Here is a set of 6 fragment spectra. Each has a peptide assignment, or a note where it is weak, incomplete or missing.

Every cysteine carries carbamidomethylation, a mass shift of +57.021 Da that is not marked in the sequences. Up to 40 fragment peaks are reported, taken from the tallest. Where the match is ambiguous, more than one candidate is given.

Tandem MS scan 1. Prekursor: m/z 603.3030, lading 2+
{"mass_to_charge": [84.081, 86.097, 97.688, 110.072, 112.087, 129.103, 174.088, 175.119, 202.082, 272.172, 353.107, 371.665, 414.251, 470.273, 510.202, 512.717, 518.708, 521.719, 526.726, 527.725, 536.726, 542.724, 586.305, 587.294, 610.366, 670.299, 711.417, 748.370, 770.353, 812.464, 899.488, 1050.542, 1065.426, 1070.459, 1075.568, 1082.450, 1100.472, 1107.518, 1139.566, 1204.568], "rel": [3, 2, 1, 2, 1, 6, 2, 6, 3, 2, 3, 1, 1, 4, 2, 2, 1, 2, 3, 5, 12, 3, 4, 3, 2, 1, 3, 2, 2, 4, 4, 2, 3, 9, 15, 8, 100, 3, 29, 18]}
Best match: unknown

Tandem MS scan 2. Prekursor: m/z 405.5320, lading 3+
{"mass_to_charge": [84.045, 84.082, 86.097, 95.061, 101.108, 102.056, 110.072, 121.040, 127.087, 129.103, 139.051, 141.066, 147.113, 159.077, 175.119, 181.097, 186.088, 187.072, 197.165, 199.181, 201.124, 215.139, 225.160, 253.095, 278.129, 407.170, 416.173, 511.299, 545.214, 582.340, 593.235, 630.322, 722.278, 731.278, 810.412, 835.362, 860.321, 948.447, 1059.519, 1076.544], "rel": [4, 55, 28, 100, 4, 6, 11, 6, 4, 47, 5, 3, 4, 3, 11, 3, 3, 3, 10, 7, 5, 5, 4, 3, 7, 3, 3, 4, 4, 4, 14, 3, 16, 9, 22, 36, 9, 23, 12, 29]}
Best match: unassigned

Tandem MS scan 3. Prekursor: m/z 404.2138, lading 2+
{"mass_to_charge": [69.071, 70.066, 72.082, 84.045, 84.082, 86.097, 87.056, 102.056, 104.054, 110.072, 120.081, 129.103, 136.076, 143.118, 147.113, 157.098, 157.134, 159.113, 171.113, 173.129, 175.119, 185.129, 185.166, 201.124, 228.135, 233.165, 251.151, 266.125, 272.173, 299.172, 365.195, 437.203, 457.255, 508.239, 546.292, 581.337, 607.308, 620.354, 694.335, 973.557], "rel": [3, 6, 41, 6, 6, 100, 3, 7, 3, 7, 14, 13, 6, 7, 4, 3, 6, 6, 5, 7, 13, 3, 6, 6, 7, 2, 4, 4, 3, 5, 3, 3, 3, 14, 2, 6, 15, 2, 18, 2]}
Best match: LSVAMMR
Est. probability: 0.85
Bond coverage: 5 of 6
Identified fragments: imm. V at 72.082, imm. L/I at 86.097, imm. M at 104.054, internal VA-28 at 143.118, internal VA at 171.113, a2 at 173.129, y1 at 175.119, b2 at 201.124, y3 at 437.203, y4 at 508.239, y5 at 607.308, y6 at 694.335

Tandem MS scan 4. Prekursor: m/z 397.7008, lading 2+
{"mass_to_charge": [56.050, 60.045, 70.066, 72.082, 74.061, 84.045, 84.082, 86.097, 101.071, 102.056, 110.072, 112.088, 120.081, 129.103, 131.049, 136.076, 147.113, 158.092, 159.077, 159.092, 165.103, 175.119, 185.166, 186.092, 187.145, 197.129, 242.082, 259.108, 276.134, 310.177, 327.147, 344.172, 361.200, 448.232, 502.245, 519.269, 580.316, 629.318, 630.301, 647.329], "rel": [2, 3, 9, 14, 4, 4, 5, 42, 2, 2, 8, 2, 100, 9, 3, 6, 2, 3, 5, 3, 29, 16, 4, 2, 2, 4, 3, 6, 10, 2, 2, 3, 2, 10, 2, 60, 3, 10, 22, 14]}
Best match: AGFASWR
Est. probability: 0.55
Identified fragments: imm. S at 60.045, a2 at 101.071, imm. R-17 at 112.088, imm. F at 120.081, y1-17 at 158.092, internal AS at 159.077, imm. W at 159.092, y1 at 175.119, b3 at 276.134, y2-17 at 344.172, y2 at 361.200, y3 at 448.232, y4-17 at 502.245, y4 at 519.269

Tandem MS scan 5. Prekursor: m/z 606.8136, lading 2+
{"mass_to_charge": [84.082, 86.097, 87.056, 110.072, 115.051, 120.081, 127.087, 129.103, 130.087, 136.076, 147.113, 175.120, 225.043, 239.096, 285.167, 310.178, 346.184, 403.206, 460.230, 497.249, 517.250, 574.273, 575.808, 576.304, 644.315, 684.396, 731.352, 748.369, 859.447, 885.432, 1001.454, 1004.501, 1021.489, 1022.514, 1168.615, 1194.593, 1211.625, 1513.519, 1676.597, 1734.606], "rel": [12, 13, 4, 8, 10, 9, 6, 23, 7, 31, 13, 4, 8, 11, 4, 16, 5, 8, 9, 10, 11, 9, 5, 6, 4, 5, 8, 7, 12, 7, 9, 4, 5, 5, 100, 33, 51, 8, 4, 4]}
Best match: unidentified

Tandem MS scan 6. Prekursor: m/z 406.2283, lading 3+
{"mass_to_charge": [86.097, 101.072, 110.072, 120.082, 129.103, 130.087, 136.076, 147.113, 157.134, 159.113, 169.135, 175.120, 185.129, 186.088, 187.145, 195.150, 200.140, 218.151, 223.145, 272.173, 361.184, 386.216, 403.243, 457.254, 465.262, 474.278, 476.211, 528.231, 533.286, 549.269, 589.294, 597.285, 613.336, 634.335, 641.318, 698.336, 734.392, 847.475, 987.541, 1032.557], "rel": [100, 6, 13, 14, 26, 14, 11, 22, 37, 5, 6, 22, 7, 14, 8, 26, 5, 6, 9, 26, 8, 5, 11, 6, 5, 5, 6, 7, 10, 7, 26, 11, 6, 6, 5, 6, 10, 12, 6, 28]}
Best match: unassigned

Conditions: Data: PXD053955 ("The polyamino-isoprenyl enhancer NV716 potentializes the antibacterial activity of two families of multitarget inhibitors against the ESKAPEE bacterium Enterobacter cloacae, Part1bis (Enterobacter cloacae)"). The sample originates from Enterobacter cloacae. Proteins were cut into peptides with trypsin. Spectra from Q Exactive Plus. Processing: isotope clusters collapsed and converted to charge 1; other peaks left as measured.